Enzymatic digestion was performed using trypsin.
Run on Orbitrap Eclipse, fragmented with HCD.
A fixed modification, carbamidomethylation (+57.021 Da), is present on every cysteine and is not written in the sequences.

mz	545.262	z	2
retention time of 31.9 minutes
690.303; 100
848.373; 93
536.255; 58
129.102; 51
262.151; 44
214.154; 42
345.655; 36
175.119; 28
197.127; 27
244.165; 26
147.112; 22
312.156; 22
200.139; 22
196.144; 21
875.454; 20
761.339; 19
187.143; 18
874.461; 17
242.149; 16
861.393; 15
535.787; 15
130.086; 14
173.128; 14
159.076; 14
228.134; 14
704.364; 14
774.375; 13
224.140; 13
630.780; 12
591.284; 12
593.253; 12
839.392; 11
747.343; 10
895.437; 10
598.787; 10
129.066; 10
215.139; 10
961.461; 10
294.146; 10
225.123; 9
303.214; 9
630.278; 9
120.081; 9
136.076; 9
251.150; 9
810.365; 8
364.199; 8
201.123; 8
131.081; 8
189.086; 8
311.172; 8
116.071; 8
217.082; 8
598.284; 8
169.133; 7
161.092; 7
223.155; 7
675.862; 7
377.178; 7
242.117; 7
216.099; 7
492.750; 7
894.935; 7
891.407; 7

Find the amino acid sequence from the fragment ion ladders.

The precursor is at m/z 545.262, its charge is 2+, and its neutral mass is 1088.509 Da.

y-ion series, C-terminus onward, starting at 19.018 (water plus a proton):
y1 175.119: +156.101 = R
y2 262.151: +87.032 = S
y3 377.178: +115.027 = D
y5 593.253: +216.075 = a mass that would fit D + T, or E + S
y6 690.303: +97.050 = P
y7 761.339: +71.036 = A
y8 848.373: +87.034 = S
y9 961.461: +113.088 = L/I
Difference between MH+ and the last y ion: 128.06 = Q

The steps fix QLSAP{216.075}DSR, where a mass stands for residues that they leave open. Each L may be isoleucine.

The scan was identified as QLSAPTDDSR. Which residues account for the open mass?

- TD: calculated 216.075, observed 216.075
Peptide mass: 1088.510 Da (calculated).

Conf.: 99%
Marked peaks:
690.30 y6
848.37 y8
536.26 parent-H2O++
262.15 y2
214.15 a2
345.66 y6++
175.12 y1
312.16 b3-NH3
761.34 y7
242.15 b2
173.13 LS-CO internal
159.08 SA internal
224.14 b2-H2O
593.25 y5
961.46 y9
225.12 b2-NH3
810.37 b8-H2O
201.12 LS internal
131.08 SA-CO internal
189.09 TD-CO internal
311.17 b3-H2O
217.08 TD internal
377.18 y3